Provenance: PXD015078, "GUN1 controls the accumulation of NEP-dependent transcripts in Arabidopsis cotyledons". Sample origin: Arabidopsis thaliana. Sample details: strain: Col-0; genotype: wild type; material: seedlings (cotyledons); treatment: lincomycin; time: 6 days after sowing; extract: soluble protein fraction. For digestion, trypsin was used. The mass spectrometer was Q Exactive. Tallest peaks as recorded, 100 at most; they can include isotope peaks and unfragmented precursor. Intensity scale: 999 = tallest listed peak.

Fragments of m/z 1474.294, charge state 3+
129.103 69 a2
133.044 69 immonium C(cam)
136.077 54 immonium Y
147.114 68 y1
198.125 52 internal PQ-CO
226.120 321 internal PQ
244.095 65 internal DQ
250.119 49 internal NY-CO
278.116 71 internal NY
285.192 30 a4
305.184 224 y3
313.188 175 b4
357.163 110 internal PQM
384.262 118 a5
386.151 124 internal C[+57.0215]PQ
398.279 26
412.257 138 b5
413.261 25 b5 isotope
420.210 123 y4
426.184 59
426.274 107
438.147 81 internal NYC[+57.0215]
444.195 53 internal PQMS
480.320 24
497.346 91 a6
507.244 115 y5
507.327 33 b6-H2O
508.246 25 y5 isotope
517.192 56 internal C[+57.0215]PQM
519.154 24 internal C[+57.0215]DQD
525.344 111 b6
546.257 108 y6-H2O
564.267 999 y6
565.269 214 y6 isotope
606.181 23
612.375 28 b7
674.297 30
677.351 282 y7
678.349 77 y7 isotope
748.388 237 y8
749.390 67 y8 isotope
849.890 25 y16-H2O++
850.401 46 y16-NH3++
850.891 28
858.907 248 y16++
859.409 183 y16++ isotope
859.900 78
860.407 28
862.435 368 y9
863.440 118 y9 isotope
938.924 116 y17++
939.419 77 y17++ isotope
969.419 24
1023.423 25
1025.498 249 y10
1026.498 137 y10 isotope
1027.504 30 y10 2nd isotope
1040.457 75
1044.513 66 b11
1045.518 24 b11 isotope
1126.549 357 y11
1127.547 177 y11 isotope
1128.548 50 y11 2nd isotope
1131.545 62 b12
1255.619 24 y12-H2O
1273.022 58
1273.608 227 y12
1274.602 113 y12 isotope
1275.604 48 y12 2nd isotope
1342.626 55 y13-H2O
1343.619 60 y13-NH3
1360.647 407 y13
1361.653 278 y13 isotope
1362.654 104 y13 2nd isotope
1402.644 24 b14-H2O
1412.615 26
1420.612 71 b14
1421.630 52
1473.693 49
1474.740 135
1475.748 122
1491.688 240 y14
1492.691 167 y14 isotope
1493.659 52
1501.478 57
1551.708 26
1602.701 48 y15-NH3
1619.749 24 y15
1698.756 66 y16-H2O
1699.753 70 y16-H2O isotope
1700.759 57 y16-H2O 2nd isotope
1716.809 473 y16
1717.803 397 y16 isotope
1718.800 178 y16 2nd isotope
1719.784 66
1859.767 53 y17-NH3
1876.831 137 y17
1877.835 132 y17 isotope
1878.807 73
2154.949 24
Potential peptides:
* VGVGVISGSC[+57.0215]QSC[+57.0215]ESC[+57.0215]DQDLENYC[+57.0215]PQMSFTYNAIGSDGTK | 99%
PTMs: carbamidomethylation on C10, carbamidomethylation on C13, carbamidomethylation on C16 and carbamidomethylation on C24; Chemical formula: C180H278N50O70S5; Calculated monoisotopic mass: 4419.8334 Da; Backbone bonds with an ion: 23 of 39; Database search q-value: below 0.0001; Source protein: Probable cinnamyl alcohol dehydrogenase 9 (CAD9, P42734); Position in protein: 94-133; Species: Arabidopsis thaliana; Order not fixed by the main ion series: V1-G4, G8-Q11, C13-E14, S15-Y23, G38-T39